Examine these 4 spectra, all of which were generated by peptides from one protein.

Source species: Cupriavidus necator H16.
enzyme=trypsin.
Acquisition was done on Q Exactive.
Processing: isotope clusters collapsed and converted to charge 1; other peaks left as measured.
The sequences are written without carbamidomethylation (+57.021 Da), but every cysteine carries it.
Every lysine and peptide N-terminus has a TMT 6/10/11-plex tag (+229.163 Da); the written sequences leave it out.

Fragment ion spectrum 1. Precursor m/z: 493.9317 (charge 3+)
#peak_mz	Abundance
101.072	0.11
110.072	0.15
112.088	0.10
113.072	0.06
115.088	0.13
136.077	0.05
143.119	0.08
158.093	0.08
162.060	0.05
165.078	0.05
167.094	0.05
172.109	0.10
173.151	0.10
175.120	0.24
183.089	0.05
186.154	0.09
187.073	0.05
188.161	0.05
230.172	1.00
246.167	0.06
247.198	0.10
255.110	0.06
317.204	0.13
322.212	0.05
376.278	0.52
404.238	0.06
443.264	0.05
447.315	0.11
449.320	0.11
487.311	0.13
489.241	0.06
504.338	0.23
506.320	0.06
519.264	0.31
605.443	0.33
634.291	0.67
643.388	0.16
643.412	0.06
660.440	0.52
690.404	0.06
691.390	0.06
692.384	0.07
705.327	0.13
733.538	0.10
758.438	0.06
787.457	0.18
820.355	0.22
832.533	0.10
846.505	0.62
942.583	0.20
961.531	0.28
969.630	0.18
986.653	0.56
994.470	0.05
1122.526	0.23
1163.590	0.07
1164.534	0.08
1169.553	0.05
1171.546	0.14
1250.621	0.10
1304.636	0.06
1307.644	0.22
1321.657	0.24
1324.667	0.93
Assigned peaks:
y1 +K: 376.278
y2 +Q: 504.338
y3 +R: 660.440
y5 +AD: 846.505
y6 +D: 961.531
y8 +SD: 1163.590
b1 +S: 317.204
b2 +S: 404.238
b3 +D: 519.264
b4 +D: 634.291
b5 +A: 705.327
b6 +D: 820.355
y2-NH3: 487.311
y3-NH3: 643.412
y3-NH3^2: 322.212
y4-NH3: 758.438
immonium Q: 101.072
immonium R-NH3: 112.088
cleaved tag: 230.172
Leading candidate: SSDDADRQK (prob. 0.99)

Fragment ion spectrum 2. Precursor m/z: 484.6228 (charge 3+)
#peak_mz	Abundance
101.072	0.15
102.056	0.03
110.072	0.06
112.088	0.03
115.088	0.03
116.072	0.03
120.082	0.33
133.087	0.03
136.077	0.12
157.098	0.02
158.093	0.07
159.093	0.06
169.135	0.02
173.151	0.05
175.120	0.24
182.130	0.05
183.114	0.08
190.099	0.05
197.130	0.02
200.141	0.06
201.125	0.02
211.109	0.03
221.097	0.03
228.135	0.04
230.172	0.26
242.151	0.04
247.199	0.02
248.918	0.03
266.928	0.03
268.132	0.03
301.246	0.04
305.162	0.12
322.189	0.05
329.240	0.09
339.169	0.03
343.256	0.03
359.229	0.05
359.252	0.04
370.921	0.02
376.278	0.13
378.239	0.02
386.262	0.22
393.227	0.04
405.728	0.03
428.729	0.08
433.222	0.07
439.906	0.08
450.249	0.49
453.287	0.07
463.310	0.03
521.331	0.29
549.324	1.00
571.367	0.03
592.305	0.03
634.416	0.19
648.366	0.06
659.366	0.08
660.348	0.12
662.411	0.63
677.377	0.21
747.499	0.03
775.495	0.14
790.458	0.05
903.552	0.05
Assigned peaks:
y1 +R: 175.120
y2 +F: 322.189
y3 +A: 393.227
y4 +G: 450.249
y6 +QV: 677.377
y7 +L: 790.458
b1 +V: 329.240
b2 +G: 386.262
b3 +Y: 549.324
b4 +L: 662.411
b5 +L: 775.495
b6 +Q: 903.552
y1-NH3: 158.093
y2-NH3: 305.162
y4-NH3: 433.222
y6-NH3: 660.348
a1: 301.246
a3: 521.331
a4: 634.416
a5: 747.499
internal VG: 157.098
internal QV-CO: 200.141
internal QV: 228.135
internal LQ: 242.151
immonium Q: 101.072
immonium R-NH3: 112.088
immonium F: 120.082
immonium Y: 136.077
cleaved tag: 230.172
Leading candidate: VGYLLQVGAFR (prob. 0.99)

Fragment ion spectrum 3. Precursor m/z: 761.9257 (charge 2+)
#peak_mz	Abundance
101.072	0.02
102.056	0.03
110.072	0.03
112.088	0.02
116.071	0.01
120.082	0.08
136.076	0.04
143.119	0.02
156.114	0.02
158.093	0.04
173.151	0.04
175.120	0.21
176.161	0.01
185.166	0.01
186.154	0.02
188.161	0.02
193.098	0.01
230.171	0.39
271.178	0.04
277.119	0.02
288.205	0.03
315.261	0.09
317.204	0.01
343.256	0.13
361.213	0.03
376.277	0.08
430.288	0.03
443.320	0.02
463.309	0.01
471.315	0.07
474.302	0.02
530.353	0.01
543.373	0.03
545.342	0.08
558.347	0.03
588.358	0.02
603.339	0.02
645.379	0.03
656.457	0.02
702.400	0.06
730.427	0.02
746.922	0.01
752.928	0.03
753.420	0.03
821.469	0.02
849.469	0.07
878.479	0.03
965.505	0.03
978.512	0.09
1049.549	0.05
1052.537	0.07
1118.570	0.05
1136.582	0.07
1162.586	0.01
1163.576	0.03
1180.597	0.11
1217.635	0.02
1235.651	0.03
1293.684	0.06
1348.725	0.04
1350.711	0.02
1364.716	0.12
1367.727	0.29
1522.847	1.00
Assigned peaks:
y1 +R: 175.120
y2 +I: 288.205
y4 +SV: 474.302
y5 +A: 545.342
y8 +GFE: 878.479
y9 +S: 965.505
y10 +S: 1052.537
y11 +Q: 1180.597
b1 +L: 343.256
b2 +Q: 471.315
b3 +S: 558.347
b4 +S: 645.379
b5 +G: 702.400
b6 +F: 849.469
b7 +E: 978.512
b8 +A: 1049.549
b9 +S: 1136.582
b10 +V: 1235.651
b11 +I: 1348.725
y1-NH3: 158.093
y2-NH3: 271.178
y11-H2O: 1162.586
y11-NH3: 1163.576
b9-H2O: 1118.570
b10-H2O: 1217.635
a1: 315.261
a2: 443.320
a3: 530.353
a6: 821.469
precursor-H2O^2: 752.928
precursor-NH3^2: 753.420
precursor: 1522.847
internal FE: 277.119
immonium Q: 101.072
immonium E: 102.056
immonium R-NH3: 112.088
immonium F: 120.082
cleaved tag: 230.171
Leading candidate: LQSSGFEASVIR (prob. 0.99)

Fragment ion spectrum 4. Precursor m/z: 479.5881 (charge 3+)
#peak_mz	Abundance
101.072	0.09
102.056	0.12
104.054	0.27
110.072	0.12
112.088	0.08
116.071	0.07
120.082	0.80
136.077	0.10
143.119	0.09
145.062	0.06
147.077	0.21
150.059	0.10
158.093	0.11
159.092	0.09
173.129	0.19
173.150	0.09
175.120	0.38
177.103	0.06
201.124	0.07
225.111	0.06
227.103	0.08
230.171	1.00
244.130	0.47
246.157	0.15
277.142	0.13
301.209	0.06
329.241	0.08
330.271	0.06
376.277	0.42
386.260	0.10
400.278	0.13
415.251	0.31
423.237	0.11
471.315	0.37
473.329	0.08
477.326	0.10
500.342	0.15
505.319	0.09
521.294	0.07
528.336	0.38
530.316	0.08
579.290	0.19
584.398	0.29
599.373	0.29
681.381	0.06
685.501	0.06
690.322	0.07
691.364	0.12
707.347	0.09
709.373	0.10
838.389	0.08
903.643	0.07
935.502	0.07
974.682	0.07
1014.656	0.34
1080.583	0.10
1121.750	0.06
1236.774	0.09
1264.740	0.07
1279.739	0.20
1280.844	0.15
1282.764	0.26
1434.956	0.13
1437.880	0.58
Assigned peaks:
y1 +R: 175.120
y2 +A: 246.157
y5 +GFE: 579.290
y6 +Q: 707.347
y7 +M: 838.389
b1 +A: 301.209
b2 +N: 415.251
b3 +L: 528.336
b4 +A: 599.373
y1-NH3: 158.093
y6-NH3: 690.322
a3: 500.342
immonium Q: 101.072
immonium E: 102.056
immonium M: 104.054
immonium R-NH3: 112.088
immonium F: 120.082
cleaved tag: 230.171
Leading candidate: ANLAMQGFEAR (prob. 0.99)

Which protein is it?
Cell division protein ftsN (H16_A0160, Q0KFA9).

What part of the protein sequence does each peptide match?
VGYLLQVGAFR (164-174), SSDDADRQK (175-183), ANLAMQGFEAR (184-194), LQSSGFEASVIR (226-237).

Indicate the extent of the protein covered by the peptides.
18% coverage, from 43 of 241 residues.